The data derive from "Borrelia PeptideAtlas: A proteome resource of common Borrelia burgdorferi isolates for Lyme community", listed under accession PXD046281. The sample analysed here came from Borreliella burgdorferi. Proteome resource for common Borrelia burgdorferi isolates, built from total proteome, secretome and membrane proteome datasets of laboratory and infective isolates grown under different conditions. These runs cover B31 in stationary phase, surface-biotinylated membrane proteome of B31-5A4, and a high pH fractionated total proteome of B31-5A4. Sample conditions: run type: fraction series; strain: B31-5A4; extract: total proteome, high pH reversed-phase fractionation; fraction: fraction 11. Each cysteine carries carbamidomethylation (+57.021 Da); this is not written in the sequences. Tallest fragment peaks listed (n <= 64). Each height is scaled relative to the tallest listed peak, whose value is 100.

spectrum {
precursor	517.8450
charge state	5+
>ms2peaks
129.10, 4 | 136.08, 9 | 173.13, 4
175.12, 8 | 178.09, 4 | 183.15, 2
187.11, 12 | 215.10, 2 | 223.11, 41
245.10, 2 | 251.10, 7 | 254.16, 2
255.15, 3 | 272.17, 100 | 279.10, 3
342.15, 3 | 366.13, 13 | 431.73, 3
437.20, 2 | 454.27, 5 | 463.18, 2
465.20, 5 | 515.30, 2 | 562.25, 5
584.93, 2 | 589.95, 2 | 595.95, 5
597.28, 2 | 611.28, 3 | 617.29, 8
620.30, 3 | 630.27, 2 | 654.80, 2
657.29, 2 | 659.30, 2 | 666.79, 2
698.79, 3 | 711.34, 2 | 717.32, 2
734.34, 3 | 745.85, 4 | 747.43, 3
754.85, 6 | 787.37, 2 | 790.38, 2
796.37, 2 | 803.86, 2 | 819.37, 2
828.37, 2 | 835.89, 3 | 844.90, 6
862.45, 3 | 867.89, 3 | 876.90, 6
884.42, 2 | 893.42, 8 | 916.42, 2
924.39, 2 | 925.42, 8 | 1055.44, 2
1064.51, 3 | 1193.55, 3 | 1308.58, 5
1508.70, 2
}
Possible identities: no reliable match
Neutral mass: 2584.189 Da